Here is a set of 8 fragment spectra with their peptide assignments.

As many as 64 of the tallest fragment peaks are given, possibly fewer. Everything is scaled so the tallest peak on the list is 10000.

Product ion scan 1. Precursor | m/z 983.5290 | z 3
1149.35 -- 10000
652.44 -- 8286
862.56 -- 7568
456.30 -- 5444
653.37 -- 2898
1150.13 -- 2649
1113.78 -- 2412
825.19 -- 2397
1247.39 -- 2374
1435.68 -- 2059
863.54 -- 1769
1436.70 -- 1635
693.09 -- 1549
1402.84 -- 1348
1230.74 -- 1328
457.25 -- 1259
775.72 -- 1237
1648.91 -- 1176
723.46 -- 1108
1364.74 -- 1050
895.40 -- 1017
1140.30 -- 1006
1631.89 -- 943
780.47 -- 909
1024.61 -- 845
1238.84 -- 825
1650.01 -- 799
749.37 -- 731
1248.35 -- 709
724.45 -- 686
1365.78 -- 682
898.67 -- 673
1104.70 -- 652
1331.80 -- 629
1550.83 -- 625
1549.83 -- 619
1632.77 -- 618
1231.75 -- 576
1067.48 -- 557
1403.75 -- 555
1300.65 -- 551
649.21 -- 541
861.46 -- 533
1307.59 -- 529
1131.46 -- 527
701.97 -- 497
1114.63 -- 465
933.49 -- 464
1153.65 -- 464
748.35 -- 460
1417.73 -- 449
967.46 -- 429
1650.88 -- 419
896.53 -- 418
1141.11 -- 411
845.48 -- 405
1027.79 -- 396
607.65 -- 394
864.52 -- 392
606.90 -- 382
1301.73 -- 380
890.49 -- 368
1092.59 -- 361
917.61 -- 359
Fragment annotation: 456.30 = y4, 652.44 = y6 +PV, 723.46 = y7 +A, 780.47 = y8 +G, 895.40 = y9 +D, 1024.61 = y10 +E, 1153.65 = y11 +E, 1300.65 = y12 +F, 749.37 = b4, 862.56 = b5 +I, 1230.74 = b9, 1331.80 = b10 +T, 1402.84 = b11 +A, 1549.83 = b12 +F, 775.72 = b12++, 1648.91 = b13 +V, 825.19 = b13++, 898.67 = b14++ +F, 1027.79 = b16++ +EE, 1113.78 = b18++ +DG, 1149.35 = b19++ +A, 1247.39 = b21++ +PV, 1104.70 = b18-H2O++, 1140.30 = b19-H2O++, 457.25 = y4 isotope, 653.37 = y6 isotope, 863.54 = b5 isotope, 896.53 = y9 isotope, 1231.75 = b9 isotope, 1301.73 = y12 isotope, 1403.75 = b11 isotope, 1550.83 = b12 isotope, 1650.01 = b13 isotope
Ranked matches:
1. [+304.2071]-SEVEIPATVTAFVFEEDGAPVPALR, probability 99%
Mods: a TMTpro tag on the N-terminus | Measured neutral mass: 2947.565 Da

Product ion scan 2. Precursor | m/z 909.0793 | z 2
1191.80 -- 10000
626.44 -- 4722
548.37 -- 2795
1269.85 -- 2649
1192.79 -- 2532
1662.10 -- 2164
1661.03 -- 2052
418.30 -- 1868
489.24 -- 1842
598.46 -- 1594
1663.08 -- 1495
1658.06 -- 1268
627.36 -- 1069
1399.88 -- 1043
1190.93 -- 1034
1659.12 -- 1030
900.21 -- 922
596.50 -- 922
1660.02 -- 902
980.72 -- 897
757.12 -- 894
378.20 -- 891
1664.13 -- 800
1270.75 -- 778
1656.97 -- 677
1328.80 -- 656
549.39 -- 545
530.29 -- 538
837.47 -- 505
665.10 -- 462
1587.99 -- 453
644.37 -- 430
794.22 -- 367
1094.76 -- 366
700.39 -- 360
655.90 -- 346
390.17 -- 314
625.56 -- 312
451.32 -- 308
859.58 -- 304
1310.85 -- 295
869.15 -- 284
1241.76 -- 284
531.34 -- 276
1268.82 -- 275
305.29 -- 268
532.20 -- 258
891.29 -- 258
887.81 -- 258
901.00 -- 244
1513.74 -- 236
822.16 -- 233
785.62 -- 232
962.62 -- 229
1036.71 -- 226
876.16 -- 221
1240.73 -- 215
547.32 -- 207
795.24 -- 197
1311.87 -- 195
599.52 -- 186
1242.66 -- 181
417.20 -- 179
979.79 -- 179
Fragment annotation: 451.32 = y1 +K[+304.2071], 548.37 = y2 +P, 980.72 = y3 +K[+304.2071], 1094.76 = y4 +N, 1191.80 = y5 +P, 596.50 = y5++, 1328.80 = y6 +H, 665.10 = y6++, 1399.88 = y7 +A, 700.39 = y7++, 418.30 = b1 +[+304.2071]-L, 489.24 = b2 +A, 626.44 = b3 +H, 837.47 = b5 +PN, 1269.85 = b6 +K[+304.2071], 530.29 = y2-H2O, 962.62 = y3-H2O, 1310.85 = y6-H2O, 598.46 = a3, 1241.76 = a6, 900.21 = prec-H2O++, 549.39 = y2 isotope, 627.36 = b3 isotope, 1192.79 = y5 isotope, 1270.75 = b6 isotope
Ranked matches:
1. [+304.2071]-LAHPNK[+304.2071]PK[+304.2071], probability 99%
Mods: a TMTpro tag on the N-terminus, a TMTpro tag on K6 and a TMTpro tag on K8 | Measured neutral mass: 1816.144 Da

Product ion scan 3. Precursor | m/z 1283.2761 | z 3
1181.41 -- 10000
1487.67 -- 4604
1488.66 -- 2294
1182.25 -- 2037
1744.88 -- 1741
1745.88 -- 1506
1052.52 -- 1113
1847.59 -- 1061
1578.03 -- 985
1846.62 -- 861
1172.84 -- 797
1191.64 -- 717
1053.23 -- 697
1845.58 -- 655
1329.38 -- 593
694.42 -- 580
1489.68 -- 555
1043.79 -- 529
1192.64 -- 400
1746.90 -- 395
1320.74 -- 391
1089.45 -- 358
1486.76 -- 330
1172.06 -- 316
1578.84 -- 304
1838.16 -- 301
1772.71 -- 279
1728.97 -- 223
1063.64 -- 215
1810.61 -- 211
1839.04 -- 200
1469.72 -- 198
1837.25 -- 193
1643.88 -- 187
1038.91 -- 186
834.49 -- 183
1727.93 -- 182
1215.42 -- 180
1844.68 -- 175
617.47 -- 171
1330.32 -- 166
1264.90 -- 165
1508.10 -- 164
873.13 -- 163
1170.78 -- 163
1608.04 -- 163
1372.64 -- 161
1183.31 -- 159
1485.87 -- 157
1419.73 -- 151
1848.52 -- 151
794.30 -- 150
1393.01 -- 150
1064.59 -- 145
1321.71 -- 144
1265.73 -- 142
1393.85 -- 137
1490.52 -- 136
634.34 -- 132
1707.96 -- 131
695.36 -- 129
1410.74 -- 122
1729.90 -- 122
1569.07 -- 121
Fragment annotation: 1063.64 = y9, 1191.64 = y11 +GA, 1320.74 = y12 +E, 1744.88 = y17, 1181.41 = y20++ +PSK[+304.2071], 1578.03 = y27++, 1728.97 = y30++ +SSQ, 694.42 = b4, 1487.67 = b11, 1329.38 = b20++, 1172.06 = y20-H2O++, 1052.52 = b14++ or y27+++, 695.36 = b4 isotope, 1064.59 = y9 isotope, 1192.64 = y11 isotope, 1321.71 = y12 isotope, 1488.66 = b11 isotope, 1745.88 = y17 isotope
Ranked matches:
1. [+304.2071]-SSSQPSSC[+57.0215]C[+57.0215]SDPSK[+304.2071]PGGNVEGATQSLAEQMR, probability 99%
Mods: a TMTpro tag on the N-terminus, carbamidomethylation on C8, carbamidomethylation on C9 and a TMTpro tag on K14 | Measured neutral mass: 3846.806 Da

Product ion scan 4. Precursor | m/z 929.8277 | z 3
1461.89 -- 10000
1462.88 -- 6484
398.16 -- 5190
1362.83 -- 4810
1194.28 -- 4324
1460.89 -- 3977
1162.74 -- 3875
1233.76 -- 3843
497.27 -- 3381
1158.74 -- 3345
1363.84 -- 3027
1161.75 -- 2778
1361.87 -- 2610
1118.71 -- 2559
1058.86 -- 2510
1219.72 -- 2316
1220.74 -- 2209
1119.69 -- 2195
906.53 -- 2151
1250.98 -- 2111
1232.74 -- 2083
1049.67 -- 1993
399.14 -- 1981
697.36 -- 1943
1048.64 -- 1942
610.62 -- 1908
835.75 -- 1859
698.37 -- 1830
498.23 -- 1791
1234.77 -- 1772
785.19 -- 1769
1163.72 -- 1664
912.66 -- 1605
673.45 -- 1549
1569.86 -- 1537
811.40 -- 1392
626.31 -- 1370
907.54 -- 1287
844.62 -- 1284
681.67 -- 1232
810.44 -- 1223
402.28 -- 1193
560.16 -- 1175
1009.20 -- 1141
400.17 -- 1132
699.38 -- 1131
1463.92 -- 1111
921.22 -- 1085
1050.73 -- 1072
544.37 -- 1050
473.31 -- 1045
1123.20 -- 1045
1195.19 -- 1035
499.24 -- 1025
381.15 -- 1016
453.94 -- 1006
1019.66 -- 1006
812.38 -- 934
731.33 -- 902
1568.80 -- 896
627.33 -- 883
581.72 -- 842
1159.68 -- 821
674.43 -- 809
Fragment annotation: 402.28 = y3 +INR, 473.31 = y4 +A, 544.37 = y5 +A, 673.45 = y6 +E, 1568.80 = y14, 785.19 = y14++, 835.75 = y15++ +T, 906.53 = b6, 1118.71 = b8 +IV, 1219.72 = b9 +T, 1019.66 = b7 or y19++, 674.43 = y6 isotope, 907.54 = b6 isotope, 1119.69 = b8 isotope, 1220.74 = b9 isotope
Ranked matches:
1. [+304.2071]-EC[+57.0215]GVGVIVTPEQIEEAVEAAINR, probability 90%
Mods: a TMTpro tag on the N-terminus and carbamidomethylation on C2 | Measured neutral mass: 2786.461 Da

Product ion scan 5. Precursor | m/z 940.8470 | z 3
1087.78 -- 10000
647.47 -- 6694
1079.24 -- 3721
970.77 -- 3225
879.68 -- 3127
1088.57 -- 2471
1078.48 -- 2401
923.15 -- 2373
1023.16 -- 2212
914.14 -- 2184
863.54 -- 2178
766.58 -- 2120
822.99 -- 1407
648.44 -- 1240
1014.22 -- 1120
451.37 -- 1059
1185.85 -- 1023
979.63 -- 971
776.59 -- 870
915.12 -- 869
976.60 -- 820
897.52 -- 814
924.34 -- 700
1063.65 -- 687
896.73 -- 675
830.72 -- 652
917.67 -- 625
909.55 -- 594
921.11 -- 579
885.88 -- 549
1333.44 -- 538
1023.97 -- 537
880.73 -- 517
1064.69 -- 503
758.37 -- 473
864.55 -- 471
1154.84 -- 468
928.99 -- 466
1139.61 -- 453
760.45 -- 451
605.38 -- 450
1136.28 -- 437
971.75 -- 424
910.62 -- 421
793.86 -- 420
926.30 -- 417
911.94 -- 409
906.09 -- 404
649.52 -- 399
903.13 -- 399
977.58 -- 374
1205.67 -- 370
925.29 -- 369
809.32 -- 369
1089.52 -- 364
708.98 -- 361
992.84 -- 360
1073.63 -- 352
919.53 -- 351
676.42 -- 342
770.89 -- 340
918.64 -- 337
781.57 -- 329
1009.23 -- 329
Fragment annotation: 451.37 = y1 +K[+304.2071], 647.47 = y3 +PV, 776.59 = y4 +E, 863.54 = y5 +S, 976.60 = y6 +L, 1063.65 = y7 +S, 708.98 = b9++, 766.58 = b10++ +D, 822.99 = b11++ +I, 879.68 = b12++ +L, 923.15 = b13++ +S, 979.63 = b14++ +L, 1023.16 = b15++ +S, 1087.78 = b16++ +E, 1136.28 = b17++ +P, 1185.85 = b18++ +V, 914.14 = b13-H2O++, 970.77 = b14-H2O++, 1014.22 = b15-H2O++, 1078.48 = b16-H2O++, 648.44 = y3 isotope, 864.55 = y5 isotope, 977.58 = y6 isotope, 1064.69 = y7 isotope
Ranked matches:
1. [+304.2071]-REPENEEEVDILSLSEPVK[+304.2071], probability 99%
Mods: a TMTpro tag on the N-terminus and a TMTpro tag on K19 | Measured neutral mass: 2819.519 Da

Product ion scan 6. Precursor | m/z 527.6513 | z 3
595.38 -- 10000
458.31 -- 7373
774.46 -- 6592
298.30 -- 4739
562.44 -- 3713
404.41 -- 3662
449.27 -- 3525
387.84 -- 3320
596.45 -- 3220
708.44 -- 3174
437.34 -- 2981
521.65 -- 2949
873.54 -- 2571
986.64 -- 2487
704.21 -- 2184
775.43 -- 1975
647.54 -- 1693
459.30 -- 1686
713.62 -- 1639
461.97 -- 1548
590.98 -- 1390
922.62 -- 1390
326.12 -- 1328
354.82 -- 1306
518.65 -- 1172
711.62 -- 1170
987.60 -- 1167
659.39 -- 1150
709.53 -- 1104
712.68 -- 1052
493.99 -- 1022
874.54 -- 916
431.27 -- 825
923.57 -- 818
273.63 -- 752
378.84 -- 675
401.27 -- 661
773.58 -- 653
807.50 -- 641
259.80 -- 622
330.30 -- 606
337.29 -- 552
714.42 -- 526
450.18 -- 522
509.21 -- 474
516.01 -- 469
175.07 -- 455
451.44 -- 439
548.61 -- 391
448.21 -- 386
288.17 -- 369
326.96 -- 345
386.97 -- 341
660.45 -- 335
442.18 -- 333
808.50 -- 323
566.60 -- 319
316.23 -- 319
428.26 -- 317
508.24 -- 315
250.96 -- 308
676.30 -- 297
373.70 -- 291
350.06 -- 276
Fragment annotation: 175.07 = y1 +R, 288.17 = y2 +I, 401.27 = y3 +L, 458.31 = y4 +G, 595.38 = y5 +H, 298.30 = y5++, 708.44 = y6 +L, 354.82 = y6++, 807.50 = y7 +V, 404.41 = y7++, 922.62 = y8 +D, 461.97 = y8++, 518.65 = y9++ +I, 449.27 = b2 +[+304.2071]-GS, 659.39 = b4 +PI, 774.46 = b5 +D, 387.84 = b5++, 873.54 = b6 +V, 437.34 = b6++, 986.64 = b7 +L, 493.99 = b7++, 562.44 = b8++ +H, 590.98 = b9++ +G, 647.54 = b10++ +L, 704.21 = b11++ +I, 431.27 = b2-H2O, 428.26 = b6-H2O++, 521.65 = prec-H2O+++, 450.18 = b2 isotope, 459.30 = y4 isotope, 596.45 = y5 isotope, 660.45 = b4 isotope, 709.53 = y6 isotope, 775.43 = b5 isotope, 808.50 = y7 isotope, 874.54 = b6 isotope, 923.57 = y8 isotope, 987.60 = b7 isotope
Ranked matches:
1. [+304.2071]-GSPIDVLHGLIR, probability 99%
Mods: a TMTpro tag on the N-terminus | Measured neutral mass: 1579.932 Da

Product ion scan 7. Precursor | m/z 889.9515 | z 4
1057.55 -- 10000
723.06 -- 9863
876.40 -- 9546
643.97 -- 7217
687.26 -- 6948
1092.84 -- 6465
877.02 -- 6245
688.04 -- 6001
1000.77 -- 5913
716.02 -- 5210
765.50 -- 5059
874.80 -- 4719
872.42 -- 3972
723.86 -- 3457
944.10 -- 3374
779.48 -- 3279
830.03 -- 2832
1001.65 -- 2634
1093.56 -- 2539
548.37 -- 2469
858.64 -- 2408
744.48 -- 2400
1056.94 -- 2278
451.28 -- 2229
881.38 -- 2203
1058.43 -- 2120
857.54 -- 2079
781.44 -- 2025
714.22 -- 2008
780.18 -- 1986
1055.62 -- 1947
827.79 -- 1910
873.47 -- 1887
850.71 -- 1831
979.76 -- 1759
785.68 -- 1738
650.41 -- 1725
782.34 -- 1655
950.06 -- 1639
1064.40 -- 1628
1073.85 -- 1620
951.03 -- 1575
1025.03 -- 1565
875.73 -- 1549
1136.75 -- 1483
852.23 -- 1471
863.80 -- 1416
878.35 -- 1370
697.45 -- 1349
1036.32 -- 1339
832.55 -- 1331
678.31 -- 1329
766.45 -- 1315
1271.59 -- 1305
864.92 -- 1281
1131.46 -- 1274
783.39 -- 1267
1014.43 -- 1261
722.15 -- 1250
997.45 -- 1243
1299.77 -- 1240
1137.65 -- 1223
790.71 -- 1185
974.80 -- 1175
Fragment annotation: 451.28 = y1 +K[+304.2071], 874.80 = y5, 643.97 = y8++ +C[+57.0215]DH, 723.06 = y10++ +AS, 950.06 = y14++, 1064.40 = y16++ +VE, 650.41 = b3 +[+304.2071]-SEE, 779.48 = b4 +E, 1299.77 = b8, 944.10 = b13++, 1000.77 = b14++ +I, 1092.84 = b16++ +LA, 875.73 = y5 isotope
Ranked matches:
1. [+304.2071]-SEEELEDYMVEIDILASC[+57.0215]DHPNIVK[+304.2071], probability 99%
Mods: a TMTpro tag on the N-terminus, carbamidomethylation on C18 and a TMTpro tag on K25 | Measured neutral mass: 3555.777 Da

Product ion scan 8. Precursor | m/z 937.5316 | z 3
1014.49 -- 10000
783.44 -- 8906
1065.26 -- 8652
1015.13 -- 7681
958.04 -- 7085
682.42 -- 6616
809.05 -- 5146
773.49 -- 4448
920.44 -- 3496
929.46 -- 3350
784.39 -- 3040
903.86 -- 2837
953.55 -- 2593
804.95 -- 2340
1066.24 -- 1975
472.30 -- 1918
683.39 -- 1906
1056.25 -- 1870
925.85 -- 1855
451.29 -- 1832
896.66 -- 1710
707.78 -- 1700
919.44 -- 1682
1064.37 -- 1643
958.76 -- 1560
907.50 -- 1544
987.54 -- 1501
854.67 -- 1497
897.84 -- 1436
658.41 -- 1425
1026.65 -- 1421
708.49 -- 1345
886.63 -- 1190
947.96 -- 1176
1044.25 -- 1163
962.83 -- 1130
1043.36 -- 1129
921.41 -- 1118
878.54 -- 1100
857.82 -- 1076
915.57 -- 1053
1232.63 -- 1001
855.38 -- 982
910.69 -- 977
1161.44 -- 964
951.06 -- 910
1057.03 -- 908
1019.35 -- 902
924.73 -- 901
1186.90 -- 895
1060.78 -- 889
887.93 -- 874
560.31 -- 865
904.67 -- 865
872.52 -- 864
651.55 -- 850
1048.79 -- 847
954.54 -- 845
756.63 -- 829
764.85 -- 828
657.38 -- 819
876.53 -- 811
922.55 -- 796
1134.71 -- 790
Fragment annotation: 472.30 = y4, 682.42 = y6 +PL, 783.44 = y7 +T, 896.66 = y8 +I, 953.55 = y9 +G, 1232.63 = b9, 773.49 = b12++ +SLL, 809.05 = b13++ +A, 929.46 = b15++ +QL, 958.04 = b16++ +G, 1014.49 = b17++ +I, 1065.26 = b18++ +T, 878.54 = y8-H2O, 920.44 = b15-H2O++, 1056.25 = b18-H2O++, 683.39 = y6 isotope, 784.39 = y7 isotope, 954.54 = y9 isotope
Ranked matches:
1. [+304.2071]-GEDEAELALSLLAQLGITPLPLSR, probability 90%
Mods: a TMTpro tag on the N-terminus | Measured neutral mass: 2809.573 Da

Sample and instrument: Species of origin: Homo sapiens. Recorded for this sample: strain: HEK293A; material: cells; extract: streptavidin pulldown of biotinylated proteins; multiplexed conditions: Galphaq(Q209L)-TurboID, Galphaq(wild type)-TurboID, TurboID-CaaX control. Cleaved with trypsin. Instrument: Orbitrap Fusion (fragmentation by CID). Fragments were measured at unit resolution, so match them within 0.5 m/z.